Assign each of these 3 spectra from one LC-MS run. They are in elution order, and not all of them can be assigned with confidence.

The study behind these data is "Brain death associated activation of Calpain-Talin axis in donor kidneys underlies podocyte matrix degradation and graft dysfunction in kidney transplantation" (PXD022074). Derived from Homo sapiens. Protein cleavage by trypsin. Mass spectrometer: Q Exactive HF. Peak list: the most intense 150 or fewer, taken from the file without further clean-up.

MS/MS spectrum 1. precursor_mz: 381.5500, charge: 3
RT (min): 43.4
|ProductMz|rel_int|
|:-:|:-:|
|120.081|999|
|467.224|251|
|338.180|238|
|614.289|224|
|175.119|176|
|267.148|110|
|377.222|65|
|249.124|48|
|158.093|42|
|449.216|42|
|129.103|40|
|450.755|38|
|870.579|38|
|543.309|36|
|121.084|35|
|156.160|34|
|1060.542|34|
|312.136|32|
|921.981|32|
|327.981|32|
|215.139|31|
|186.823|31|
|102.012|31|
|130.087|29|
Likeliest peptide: GKKLTFEYR with an M+1 precursor
Confidence in the match: 99%
PTMs: none
Molecular formula: C53H84N14O14
Residues the ladder does not order: G1-T5
Fragment matches:
* 120.081 = Imm-F
* 121.084 = Imm-F 13C
* 158.093 = y1-NH3
* 175.119 = y1
* 215.139 = int(LT)
* 249.124 = int(TF)
* 338.180 = y2
* 449.216 = y3-H2O
* 467.224 = y3
* 614.289 = y4

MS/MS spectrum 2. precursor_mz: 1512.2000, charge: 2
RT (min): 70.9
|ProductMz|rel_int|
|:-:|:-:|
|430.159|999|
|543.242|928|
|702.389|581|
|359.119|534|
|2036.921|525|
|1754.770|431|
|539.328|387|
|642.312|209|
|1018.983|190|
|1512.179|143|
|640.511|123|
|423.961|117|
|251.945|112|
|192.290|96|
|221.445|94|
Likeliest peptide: (+27.99)-SGDAAIVDMVPGKPMC(+57.02)VESFSDYPPLGR
Confidence in the match: 30%
Lower-ranked matches: S(+27.99)GDAAIVDMVPGKPMC(+57.02)VESFSDYPPLGR (prob. 5%); another sequence or form (prob. 65%)
Fragment matches (top candidate):
* 359.119 = b4
* 430.159 = b5
* 539.328 = y5
* 543.242 = b6
* 642.312 = b7
* 702.389 = y6
* 1018.983 = y18²⁺
* 1754.770 = y15
* 2036.921 = y18

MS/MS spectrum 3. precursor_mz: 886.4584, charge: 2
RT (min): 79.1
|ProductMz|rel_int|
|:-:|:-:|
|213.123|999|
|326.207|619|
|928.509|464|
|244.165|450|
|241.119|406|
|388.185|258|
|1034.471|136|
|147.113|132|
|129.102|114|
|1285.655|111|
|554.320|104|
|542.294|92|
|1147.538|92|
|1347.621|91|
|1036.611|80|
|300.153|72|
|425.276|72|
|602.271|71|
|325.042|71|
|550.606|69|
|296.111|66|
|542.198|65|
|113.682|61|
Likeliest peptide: (+42.01)-IGLVEALC(+57.02)GFQFTFK
Confidence in the match: 85%
Lower-ranked matches: another sequence or form (prob. 15%)
PTMs: acetylation on the N-terminus and carbamidomethylation on C8
Molecular formula: C84H126N18O22S
Residues the ladder does not order: I1-G2, A6-L7, C8-Q11, F12-F14
Fragment matches:
* 129.102 = y1-H2O
* 147.113 = y1
* 213.123 = b2
* 300.153 = int(VEA)
* 326.207 = b3
* 425.276 = b4
* 542.294 = y4
* 554.320 = b5
* 1034.471 = y8
* 1347.621 = y11